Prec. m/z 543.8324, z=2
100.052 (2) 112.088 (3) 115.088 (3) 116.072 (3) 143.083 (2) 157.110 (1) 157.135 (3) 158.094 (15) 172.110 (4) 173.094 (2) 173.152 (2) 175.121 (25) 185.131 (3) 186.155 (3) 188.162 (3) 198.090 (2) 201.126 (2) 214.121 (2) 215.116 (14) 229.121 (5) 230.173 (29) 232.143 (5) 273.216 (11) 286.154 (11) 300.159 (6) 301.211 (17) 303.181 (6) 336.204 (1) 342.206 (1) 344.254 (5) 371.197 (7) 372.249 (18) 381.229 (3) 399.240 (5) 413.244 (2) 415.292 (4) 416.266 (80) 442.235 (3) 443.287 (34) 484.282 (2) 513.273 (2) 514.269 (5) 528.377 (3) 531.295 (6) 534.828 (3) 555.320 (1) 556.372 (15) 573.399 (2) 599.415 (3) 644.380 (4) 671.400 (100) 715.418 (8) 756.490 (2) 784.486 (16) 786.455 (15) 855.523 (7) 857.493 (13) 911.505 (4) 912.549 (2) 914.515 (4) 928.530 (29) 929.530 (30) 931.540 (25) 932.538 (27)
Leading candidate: [+229.1629]-AAAIDLAGR
Match probability: 0.99
Not ruled out: none
Modifications: a TMT 6/10/11-plex tag on the N-terminus
Molecular formula: C44[13C]4H84N13[15N]O14
Bond coverage: 8 of 8
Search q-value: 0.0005
Protein: Flotillin-like protein FloA (floA, B8FYJ9)
Organism: Desulfitobacterium hafniense
Measured neutral mass: 1085.650 Da
Peak assignments:
ion	m/z
imm(R-17)	112.088
int(AA-28)	115.088
int(AA)	143.083
y1-18	157.110
int(AI-28)	157.135
y1-17	158.094
y1	175.121
int(AI)	185.131
int(ID-28)	201.126
y2-17	215.116
int(ID)	229.121
intact tag	230.173
y2	232.143
a1	273.216
y3-17	286.154
int(AID)	300.159
b1	301.211
y3	303.181
int(IDL)	342.206
a2	344.254
int(AAID)	371.197
b2	372.249
y4-17	399.240
int(AIDL)	413.244
a3	415.292
y4	416.266
b3	443.287
y5-17	514.269
a4	528.377
y5	531.295
p-18(2+)	534.828
b4	556.372
y6	644.380
b5	671.400
y7	715.418
a6	756.490
b6	784.486
y8	786.455
b7	855.523
b8	912.549

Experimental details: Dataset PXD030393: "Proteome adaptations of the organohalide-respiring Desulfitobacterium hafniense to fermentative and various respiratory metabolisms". Sample: Desulfitobacterium hafniense DCB-2. Sample conditions: strain: DCB-2; material: cells; extract: OFF-Gel peptide fraction; fraction: 05. The digest was prepared with trypsin. How were the spectra acquired? On Orbitrap Fusion Lumos, using HCD.